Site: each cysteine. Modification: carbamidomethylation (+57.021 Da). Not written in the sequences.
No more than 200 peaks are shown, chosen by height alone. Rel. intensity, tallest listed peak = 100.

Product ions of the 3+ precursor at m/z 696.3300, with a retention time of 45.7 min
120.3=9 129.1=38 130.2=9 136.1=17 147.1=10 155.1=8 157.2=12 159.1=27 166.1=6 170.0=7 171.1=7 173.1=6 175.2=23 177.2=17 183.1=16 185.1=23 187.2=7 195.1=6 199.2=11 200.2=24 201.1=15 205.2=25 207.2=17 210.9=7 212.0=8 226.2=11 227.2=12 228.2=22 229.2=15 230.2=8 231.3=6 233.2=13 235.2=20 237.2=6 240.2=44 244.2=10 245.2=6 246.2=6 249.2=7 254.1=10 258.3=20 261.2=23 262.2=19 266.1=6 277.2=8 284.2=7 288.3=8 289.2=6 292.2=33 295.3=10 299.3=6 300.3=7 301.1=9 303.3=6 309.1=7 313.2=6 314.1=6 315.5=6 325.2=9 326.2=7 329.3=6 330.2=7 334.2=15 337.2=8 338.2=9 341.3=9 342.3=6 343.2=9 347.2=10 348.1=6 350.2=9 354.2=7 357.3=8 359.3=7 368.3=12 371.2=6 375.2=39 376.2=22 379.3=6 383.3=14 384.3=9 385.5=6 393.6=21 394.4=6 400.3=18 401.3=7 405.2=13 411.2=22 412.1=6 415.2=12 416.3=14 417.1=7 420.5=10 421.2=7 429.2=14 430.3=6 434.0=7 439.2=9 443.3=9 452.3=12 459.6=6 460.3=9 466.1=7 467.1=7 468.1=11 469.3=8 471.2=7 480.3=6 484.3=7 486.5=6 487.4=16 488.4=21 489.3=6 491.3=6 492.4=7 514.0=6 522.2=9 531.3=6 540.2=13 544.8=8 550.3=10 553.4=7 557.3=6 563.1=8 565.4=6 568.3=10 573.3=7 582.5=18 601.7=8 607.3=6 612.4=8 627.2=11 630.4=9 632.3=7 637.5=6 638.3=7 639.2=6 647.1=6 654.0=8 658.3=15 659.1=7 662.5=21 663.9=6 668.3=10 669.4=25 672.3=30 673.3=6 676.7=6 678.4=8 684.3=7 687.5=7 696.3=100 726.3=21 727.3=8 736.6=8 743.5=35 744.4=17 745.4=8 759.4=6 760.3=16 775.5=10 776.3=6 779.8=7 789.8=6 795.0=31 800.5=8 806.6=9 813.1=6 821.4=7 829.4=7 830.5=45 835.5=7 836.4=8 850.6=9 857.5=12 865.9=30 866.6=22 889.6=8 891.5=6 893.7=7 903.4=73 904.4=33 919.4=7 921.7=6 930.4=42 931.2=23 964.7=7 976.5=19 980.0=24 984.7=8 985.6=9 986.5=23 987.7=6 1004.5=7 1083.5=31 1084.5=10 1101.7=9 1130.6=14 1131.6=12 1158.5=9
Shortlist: no peptide assigned
Observed mass: 2085.968 Da

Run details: Sample species: Homo sapiens. Sample conditions: run type: fraction series; strain: HCCLM3; material: cultured cells; health: hepatocellular carcinoma; medium: DMEM with 10% fetal bovine serum; extract: whole-cell lysate tryptic peptides, high-pH reversed-phase fractionated; fraction: 5. Peptides were generated by digestion with trypsin. Acquisition: HCD on Q Exactive HF. Expect fragment mass errors of up to 0.5 m/z.